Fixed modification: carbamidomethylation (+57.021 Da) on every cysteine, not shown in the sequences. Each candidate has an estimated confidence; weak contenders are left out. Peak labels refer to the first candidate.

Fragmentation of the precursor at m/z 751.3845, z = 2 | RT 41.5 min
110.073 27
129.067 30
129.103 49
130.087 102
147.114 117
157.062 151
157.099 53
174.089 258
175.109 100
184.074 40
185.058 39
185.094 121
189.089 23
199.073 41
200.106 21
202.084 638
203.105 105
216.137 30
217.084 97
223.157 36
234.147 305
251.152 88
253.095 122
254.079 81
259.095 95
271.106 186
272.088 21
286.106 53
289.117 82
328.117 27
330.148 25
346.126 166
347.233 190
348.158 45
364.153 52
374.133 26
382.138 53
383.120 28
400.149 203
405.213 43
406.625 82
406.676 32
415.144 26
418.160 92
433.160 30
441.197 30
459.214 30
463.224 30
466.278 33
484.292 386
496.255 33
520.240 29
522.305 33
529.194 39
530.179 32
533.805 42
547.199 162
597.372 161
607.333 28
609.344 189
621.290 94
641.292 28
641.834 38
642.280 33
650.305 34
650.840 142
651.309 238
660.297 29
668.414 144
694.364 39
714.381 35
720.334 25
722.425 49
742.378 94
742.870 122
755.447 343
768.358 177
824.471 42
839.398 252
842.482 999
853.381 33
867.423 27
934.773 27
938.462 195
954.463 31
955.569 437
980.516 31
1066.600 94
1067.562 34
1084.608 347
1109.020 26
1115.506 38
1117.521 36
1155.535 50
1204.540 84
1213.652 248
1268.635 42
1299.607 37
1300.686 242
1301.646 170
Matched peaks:
147.114: y1 +K
234.147: y2 +S
347.233: y3 +L
484.292: y4 +H
597.372: y5 +L
668.414: y6 +A
755.447: y7 +S
842.482: y8 +S
955.569: y9 +L
1084.608: y10 +E
1213.652: y11 +E
607.333: y11^2+
1300.686: y12 +S
650.840: y12^2+
694.364: y13^2+ +S
202.084: b2 +NS
289.117: b3 +S
418.160: b4 +E
547.199: b5 +E
1155.535: b11
1268.635: b12 +L
129.103: y1-H2O
130.087: y1-NH3
216.137: y2-H2O
466.278: y4-H2O
824.471: y8-H2O
1066.600: y10-H2O
533.805: y10-H2O^2+
641.834: y12-H2O^2+
184.074: b2-H2O
185.058: b2-NH3
271.106: b3-H2O
272.088: b3-NH3
400.149: b4-H2O
529.194: b5-H2O
530.179: b5-NH3
642.280: b6-H2O
174.089: a2
742.378: precursor-H2O^2+
742.870: precursor-NH3^2+
189.089: SE-CO internal
199.073: SE-H2O internal
217.084: SE internal
223.157: LH-CO internal
251.152: LH internal
259.095: EE internal
328.117: SEE-H2O internal
346.126: SEE internal
433.160: SSEE internal
459.214: SEEL internal
110.073: immonium H
Hits:
1) NSSEELSSALHLSK	secure, 99%
PTMs: none; Calculated monoisotopic mass: 1500.7420 Da; Precursor error: +8.3 ppm; Source protein: N-terminal EF-hand calcium-binding protein 1 (NECAB1, Q8N987); Protein positions: 13-26; Measured neutral mass: 1500.754 Da; Order taken from the database: none

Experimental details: organism=Homo sapiens. MS/MS fragmentation: HCD.